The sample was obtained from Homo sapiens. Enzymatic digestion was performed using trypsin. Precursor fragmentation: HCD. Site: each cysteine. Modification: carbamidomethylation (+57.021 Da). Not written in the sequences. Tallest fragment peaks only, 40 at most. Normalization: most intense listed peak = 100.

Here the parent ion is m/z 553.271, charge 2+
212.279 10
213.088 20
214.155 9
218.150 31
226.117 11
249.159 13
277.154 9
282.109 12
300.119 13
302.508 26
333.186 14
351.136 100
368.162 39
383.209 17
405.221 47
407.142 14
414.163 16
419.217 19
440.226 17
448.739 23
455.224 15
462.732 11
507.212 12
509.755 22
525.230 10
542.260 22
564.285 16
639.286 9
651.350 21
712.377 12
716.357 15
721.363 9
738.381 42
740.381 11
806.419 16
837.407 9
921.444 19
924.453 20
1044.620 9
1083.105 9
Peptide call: SPDNKPVWY
Chance of being right: 0.99
Next best: none
Calculated mass: 1104.5240 Da
Share of listed intensity explained: 42%
Cleavages seen: 7 of 8
Protein's organism: Homo sapiens
Precursor neutral mass: 1104.527 Da
Residues whose order the peaks leave open: P6-V7
Labelled peaks: 368.162: y2, 564.285: y4, 806.419: y6, 921.444: y7, 509.755: y8++, 300.119: b3, 414.163: b4, 542.260: b5, 738.381: b7, 924.453: b8, 462.732: b8++, 282.109: b3-H2O, 525.230: b5-NH3, 721.363: b7-NH3, 383.209: internal PVW, 455.224: internal PDNK, 651.350: internal PDNKPV